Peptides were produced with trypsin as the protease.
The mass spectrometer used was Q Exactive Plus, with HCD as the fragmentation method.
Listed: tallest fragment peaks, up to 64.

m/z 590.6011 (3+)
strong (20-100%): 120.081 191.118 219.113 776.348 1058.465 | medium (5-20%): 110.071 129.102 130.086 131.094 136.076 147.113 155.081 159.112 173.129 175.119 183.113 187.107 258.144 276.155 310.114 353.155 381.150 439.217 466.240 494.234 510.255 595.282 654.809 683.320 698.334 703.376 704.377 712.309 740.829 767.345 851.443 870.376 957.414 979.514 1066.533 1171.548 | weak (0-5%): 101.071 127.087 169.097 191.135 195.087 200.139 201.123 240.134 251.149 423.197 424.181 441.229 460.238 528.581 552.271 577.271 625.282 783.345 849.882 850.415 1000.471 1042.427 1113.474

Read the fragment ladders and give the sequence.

The neutral mass of the precursor (m/z 590.6011, 3+) is 1768.781 Da.

y series (read from the C-terminus; start 19.018, water plus a proton):
y1 147.113: +128.095 = K
y2 276.155: +129.042 = E
y3 439.217: +163.062 = Y
y4 510.255: +71.038 = A
y5 625.282: +115.027 = D
y6 712.309: +87.027 = S
y7 783.345: +71.036 = A
y8 870.376: +87.031 = S
y9 957.414: +87.038 = S
y10 1058.465: +101.051 = T
y11 1171.548: +113.083 = L/I
From the last y ion to the whole peptide (MH+): 598.24 = a gap of unknown composition

The steps fix <598.24>LTSSASDAYEK, where a mass stands for residues that they leave open. L stands for leucine or isoleucine, which have the same mass.

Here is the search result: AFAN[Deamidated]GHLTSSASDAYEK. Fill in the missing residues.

598.24 Da is AFAN[Deamidated]GH, whose residues add up to 598.250.
Whole peptide: calculated 1768.790 Da, measured 1768.781.

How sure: 0.90
Fragment matches:
- imm(H), 110.07
- imm(F), 120.08
- y1-H2O, 129.10
- y1-NH3, 130.09
- imm(Y), 136.08
- y1, 147.11
- a2, 191.12
- internal GH, 195.09
- b2, 219.11
- internal HL, 251.15
- y2-H2O, 258.14
- y2, 276.16
- internal N[Deamidated]GH, 310.11
- internal AN[Deamidated]GH, 381.15
- internal N[Deamidated]GHL, 423.20
- y3, 439.22
- b10++, 494.23
- y4, 510.26
- y11-H2O++, 577.27
- y5, 625.28
- y12++, 654.81
- y13++, 683.32
- y6, 712.31
- y14++, 740.83
- y15-H2O++, 767.35
- y15++, 776.35
- y7, 783.35
- y16++, 849.88
- y8, 870.38
- y9, 957.41
- y10, 1058.47
- y11, 1171.55